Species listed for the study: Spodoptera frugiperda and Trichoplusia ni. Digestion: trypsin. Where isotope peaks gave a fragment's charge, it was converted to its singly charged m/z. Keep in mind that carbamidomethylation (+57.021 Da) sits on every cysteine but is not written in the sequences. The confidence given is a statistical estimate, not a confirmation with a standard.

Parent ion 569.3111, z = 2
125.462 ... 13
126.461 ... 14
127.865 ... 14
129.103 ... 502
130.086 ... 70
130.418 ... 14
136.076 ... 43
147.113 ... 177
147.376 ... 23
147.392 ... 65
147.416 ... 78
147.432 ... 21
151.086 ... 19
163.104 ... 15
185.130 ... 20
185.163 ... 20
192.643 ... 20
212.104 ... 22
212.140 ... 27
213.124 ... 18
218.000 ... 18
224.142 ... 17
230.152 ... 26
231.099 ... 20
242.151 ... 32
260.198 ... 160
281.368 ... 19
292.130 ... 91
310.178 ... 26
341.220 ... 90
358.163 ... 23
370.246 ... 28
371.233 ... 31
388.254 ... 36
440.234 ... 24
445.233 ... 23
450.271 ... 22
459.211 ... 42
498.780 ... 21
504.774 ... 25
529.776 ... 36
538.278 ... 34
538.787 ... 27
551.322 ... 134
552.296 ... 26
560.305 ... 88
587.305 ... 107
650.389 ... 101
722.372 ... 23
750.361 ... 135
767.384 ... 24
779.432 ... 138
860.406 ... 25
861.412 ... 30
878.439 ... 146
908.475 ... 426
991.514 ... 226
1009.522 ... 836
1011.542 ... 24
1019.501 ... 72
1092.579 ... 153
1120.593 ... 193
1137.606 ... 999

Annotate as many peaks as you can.
147.11 y1 +K, 260.20 y2 +L, 388.25 y3 +Q, 551.32 y4 +Y, 650.39 y5 +V, 779.43 y6 +E, 908.48 y7 +E, 1009.52 y8 +T, 230.15 b2 +KT, 587.31 b5 +EEV, 750.36 b6 +Y, 991.51 b8 +QL, 129.10 y1-H2O, 130.09 y1-NH3, 370.25 y3-H2O, 371.23 y3-NH3, 212.14 b2-H2O, 213.12 b2-NH3, 722.37 a6, 560.31 parent-H2O^2, 231.10 TE internal, 242.15 QL internal, 292.13 YQ internal, 358.16 EEV internal, 459.21 TEEV internal, 136.08 imm(Y)

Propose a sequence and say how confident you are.
KTEEVYQLK (0.99)

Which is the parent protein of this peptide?
Proliferation-associated protein 2G4 (LOC113500761, A0A7E5W9Y2, Trichoplusia ni), residues 245 to 253.

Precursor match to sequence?
-0.1 ppm, based on a calculated m/z of 569.3111.